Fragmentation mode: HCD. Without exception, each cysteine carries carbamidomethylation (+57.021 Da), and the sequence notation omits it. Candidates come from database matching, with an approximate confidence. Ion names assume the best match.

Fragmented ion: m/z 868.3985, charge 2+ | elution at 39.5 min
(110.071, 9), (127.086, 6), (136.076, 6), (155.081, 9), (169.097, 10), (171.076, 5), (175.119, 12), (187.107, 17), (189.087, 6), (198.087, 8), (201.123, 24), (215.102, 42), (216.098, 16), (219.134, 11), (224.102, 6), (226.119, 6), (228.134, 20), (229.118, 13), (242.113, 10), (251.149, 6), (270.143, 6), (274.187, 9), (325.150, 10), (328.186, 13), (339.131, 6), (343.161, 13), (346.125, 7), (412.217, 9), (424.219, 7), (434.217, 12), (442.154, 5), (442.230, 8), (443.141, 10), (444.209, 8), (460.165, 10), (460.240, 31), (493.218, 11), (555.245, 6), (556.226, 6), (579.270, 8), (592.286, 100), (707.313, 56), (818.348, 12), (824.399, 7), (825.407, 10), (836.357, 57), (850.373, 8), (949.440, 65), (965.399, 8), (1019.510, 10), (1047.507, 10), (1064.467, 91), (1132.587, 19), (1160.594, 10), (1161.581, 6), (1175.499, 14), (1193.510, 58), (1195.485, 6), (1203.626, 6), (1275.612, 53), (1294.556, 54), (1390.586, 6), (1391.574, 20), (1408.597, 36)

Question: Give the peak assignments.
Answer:
mz,ion
592.286,y5
1064.467,y9
949.440,y8
1193.510,y10
836.357,y7
707.313,y6
1294.556,y11
215.102,b2
1408.597,y12
201.123,int(DI-CO)
1391.574,y12-NH3
228.134,int(IN)
187.107,a2
216.098,int(NT)
1175.499,y10-H2O
229.118,int(DI)
343.161,int(DIN)
328.186,b3
818.348,y7-H2O
434.217,y3
460.165,int(NTED)
274.187,y2
198.087,int(NT-H2O)
442.230,b4
444.209,int(DINT)
346.125,int(TED)
424.219,b4-H2O
1390.586,y12-H2O

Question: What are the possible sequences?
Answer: {"VDINTEDLEDGTCRV": "very strong"}